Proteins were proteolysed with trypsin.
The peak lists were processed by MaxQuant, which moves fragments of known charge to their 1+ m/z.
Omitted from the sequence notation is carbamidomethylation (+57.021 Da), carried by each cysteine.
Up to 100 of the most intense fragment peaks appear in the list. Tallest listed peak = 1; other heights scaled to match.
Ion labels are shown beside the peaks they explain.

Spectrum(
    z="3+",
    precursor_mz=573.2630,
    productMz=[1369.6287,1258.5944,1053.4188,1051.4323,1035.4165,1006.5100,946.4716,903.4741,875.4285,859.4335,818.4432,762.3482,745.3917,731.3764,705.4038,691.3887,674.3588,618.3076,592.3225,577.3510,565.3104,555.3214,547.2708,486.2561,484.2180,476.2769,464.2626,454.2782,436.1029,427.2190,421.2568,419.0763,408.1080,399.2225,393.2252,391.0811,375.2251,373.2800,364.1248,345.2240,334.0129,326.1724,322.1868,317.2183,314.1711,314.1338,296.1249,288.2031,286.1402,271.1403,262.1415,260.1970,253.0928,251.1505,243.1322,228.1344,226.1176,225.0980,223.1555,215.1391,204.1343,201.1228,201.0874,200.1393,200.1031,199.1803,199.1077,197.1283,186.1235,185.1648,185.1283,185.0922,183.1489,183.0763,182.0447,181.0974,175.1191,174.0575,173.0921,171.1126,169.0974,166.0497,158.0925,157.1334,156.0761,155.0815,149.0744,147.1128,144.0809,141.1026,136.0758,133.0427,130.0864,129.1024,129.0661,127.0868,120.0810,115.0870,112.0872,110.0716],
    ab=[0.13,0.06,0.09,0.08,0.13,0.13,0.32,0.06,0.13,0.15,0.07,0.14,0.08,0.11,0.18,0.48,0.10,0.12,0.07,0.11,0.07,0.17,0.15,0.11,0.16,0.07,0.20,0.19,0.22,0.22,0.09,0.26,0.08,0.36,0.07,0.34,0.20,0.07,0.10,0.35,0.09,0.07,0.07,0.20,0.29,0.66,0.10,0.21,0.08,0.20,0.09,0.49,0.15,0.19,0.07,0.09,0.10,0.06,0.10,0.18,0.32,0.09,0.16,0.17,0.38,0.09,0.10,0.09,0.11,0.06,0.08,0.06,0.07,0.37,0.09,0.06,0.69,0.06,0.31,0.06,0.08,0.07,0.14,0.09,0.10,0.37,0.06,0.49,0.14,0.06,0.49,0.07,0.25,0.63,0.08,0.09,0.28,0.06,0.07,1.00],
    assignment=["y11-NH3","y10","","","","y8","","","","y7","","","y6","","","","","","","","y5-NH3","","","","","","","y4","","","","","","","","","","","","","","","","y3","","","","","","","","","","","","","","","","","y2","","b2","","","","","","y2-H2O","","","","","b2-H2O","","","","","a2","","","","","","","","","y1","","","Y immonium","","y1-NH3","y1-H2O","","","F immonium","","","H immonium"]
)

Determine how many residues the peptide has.
Length: 14 residues.

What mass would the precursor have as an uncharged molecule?
A neutral mass of 1716.767 Da follows from (m/z − 1.00728) × 3.

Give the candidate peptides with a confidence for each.
EAMQDHFNYQHLGK
Match confidence: 0.99